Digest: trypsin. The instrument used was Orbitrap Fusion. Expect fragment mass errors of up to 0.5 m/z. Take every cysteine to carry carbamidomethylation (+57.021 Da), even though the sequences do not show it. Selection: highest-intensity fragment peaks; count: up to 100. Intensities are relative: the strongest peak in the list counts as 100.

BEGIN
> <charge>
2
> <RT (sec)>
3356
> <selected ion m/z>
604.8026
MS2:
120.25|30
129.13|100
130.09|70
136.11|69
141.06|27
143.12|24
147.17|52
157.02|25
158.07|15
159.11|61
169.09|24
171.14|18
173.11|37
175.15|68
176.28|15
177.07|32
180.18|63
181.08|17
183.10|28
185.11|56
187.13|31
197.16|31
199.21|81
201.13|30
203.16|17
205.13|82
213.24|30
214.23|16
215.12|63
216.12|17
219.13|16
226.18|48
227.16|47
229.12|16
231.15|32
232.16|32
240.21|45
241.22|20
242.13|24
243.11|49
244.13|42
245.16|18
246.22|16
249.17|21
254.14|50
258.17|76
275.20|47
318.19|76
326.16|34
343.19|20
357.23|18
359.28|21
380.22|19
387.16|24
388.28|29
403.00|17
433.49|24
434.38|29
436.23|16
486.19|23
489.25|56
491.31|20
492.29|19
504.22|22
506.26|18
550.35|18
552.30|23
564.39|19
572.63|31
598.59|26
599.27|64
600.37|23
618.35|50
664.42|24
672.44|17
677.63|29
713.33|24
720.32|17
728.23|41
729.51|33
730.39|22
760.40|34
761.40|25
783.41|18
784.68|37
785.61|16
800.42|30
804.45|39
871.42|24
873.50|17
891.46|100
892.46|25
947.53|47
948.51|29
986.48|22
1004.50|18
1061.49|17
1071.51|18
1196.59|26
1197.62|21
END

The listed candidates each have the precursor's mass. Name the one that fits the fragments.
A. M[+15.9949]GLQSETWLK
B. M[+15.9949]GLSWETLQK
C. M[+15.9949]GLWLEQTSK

Option B.

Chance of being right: 0.99
Fragment assignments: 129.13 y1-H2O, 147.17 y1, 159.11 Imm-W, 177.07 a2, 187.13 b2-H2O, 205.13 b2, 275.20 y2, 318.19 b3, 387.16 b4-H2O, 388.28 y3, 489.25 y4, 618.35 y5, 720.32 b6, 804.45 y6, 873.50 y7-H2O, 891.46 y7, 892.46 y7 iso1, 1004.50 y8, 1061.49 y9